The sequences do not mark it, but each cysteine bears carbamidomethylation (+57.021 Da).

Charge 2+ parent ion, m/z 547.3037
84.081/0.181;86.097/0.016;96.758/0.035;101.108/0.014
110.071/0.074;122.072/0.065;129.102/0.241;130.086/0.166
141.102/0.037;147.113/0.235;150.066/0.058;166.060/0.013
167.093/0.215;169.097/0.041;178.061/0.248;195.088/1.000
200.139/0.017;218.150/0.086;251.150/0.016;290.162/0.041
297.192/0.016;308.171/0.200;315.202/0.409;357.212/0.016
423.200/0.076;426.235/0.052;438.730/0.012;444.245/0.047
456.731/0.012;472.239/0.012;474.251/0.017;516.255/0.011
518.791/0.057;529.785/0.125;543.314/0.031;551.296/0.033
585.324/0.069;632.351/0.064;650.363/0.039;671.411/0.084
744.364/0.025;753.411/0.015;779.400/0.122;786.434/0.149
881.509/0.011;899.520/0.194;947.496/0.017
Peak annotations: 147.113 y1 +K, 218.150 y2 +A, 315.202 y3 +P, 444.245 y4 +E, 543.314 y5 +V, 671.411 y6 +K, 786.434 y7 +D, 899.520 y8 +L, 518.791 y9(2+) +H, 195.088 b2 +GH, 308.171 b3 +L, 423.200 b4 +D, 551.296 b5 +K, 650.363 b6 +V, 779.400 b7 +E, 438.730 b8(2+) +P, 947.496 b9 +A, 474.251 b9(2+), 129.102 y1-H2O, 130.086 y1-NH3, 200.139 y2-H2O, 297.192 y3-H2O, 426.235 y4-H2O, 881.509 y8-H2O, 290.162 b3-H2O, 632.351 b6-H2O, 167.093 a2, 141.102 int(PA-CO), 169.097 int(PA), 251.150 int(HL), 357.212 int(LDK), 472.239 int(DKVE), 84.081 imm K-NH3, 86.097 imm L/I, 101.108 imm K, 110.071 imm H
Best hit: GHLDKVEPAK, 99%
Mods: none
Chemical formula: C48H80N14O15
Precursor error: +0.1 ppm
Backbone bonds with an ion: 9 of 9
From protein: ATP synthase subunit alpha (TRIADDRAFT_63713, B3RR48)
Position in protein: 395-404
Observed mass: 1092.593 Da
Order not shown by the fragments: none

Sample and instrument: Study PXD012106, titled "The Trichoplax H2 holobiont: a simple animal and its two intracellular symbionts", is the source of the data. Species of origin: Trichoplax sp. H2. Recorded for this sample: material: whole animals. Digestion: trypsin. Run on Q Exactive, fragmented with HCD.